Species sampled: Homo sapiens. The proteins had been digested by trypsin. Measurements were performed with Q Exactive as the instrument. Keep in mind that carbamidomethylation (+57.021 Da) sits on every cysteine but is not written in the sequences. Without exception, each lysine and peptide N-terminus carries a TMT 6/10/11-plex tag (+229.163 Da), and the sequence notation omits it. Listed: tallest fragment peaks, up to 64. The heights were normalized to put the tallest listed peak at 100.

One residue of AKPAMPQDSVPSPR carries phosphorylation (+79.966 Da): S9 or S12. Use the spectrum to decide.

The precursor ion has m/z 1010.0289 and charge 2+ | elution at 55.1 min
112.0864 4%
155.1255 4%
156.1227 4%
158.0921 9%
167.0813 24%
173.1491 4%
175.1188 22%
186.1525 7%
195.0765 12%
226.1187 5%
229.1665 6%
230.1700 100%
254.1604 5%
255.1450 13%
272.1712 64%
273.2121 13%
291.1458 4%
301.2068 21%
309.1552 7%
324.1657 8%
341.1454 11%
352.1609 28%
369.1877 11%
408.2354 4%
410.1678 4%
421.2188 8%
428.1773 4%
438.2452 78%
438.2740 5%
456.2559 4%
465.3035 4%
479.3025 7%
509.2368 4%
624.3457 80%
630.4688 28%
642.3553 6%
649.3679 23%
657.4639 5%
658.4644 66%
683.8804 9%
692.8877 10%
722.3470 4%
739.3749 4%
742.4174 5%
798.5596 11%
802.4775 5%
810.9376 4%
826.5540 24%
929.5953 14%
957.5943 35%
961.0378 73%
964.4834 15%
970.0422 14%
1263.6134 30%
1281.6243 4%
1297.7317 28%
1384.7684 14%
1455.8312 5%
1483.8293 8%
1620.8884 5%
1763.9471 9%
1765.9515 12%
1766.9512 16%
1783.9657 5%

The modification must be on S12, not on S9, to fit b9++ at 692.8877, b9 at 1384.7684 and b10 at 1483.8293. The modification sits at S12, so the peptide is AKPAMPQDSVPS[Phospho]PR.

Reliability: very strong, 99%
Ion assignments: 112.0864 = Imm-R-NH3; 158.0921 = y1-NH3; 175.1188 = y1; 226.1187 = internal-PQ; 230.1700 = cleaved tag; 254.1604 = y2-H2O; 255.1450 = y2-NH3; 272.1712 = y2; 273.2121 = a1; 301.2068 = b1; 341.1454 = internal-PQD; 428.1773 = internal-PQDS; 438.2452 = y4-H3PO4; 624.3457 = y6-H3PO4; 630.4688 = a2; 649.3679 = b8++; 658.4644 = b2; 683.8804 = b9-H2O++; 692.8877 = b9++; 739.3749 = y7-H3PO4; 742.4174 = b10++; 798.5596 = a4; 810.9376 = y13-H3PO4++; 826.5540 = b4; 929.5953 = a5; 957.5943 = b5; 961.0378 = precursor-H3PO4++; 964.4834 = y9-H3PO4; 1263.6134 = y12-H3PO4; 1297.7317 = b8; 1384.7684 = b9; 1455.8312 = a10; 1483.8293 = b10